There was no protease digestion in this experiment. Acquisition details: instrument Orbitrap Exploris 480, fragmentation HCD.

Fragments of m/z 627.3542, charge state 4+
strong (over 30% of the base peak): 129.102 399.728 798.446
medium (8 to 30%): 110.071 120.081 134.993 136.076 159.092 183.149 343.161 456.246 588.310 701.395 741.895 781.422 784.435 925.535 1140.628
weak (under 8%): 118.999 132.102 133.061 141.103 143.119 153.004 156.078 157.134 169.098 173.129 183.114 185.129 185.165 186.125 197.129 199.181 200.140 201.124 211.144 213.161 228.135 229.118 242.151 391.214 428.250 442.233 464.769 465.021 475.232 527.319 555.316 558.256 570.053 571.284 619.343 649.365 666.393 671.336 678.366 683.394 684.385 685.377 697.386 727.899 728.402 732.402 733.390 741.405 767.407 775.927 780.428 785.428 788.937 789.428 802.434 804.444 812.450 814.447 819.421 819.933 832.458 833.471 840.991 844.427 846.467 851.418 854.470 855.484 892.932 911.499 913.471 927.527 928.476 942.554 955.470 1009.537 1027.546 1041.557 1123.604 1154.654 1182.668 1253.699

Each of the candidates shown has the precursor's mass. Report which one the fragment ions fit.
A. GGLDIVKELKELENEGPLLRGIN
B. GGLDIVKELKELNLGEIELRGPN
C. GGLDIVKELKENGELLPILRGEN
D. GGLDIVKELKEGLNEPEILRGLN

Answer: C (GGLDIVKELKENGELLPILRGEN). The number of matched b and y ions is 12 for A, 12 for B, 16 for C and 13 for D.

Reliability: 0.99
Peaks accounted for:
- y7, 798.446
- y7(2+), 399.728
- y5, 588.310
- y7-NH3, 781.422
- y6, 701.395
- b9, 925.535
- LP-CO internal, 183.149
- b4, 343.161
- b14(2+), 741.895
- b5, 456.246
- y1, 133.061
- PILRGE internal, 666.393
- a5, 428.250
- b8, 812.450
- b15-H2O(2+), 789.428
- b6, 555.316
- LP internal, 211.144
- LD-CO internal, 201.124
- y5-NH3, 571.284
- IV-CO internal, 185.165
- b3, 228.135
- y18(3+), 684.385
- p(2+), 1253.699
- LD internal, 229.118
- y7-NH3(2+), 391.214
- IV internal, 213.161
- b10(2+), 527.319
- y4, 475.232
- b11, 1182.668
- y7-H2O, 780.428
- b16-NH3(2+), 846.467
- a3, 200.140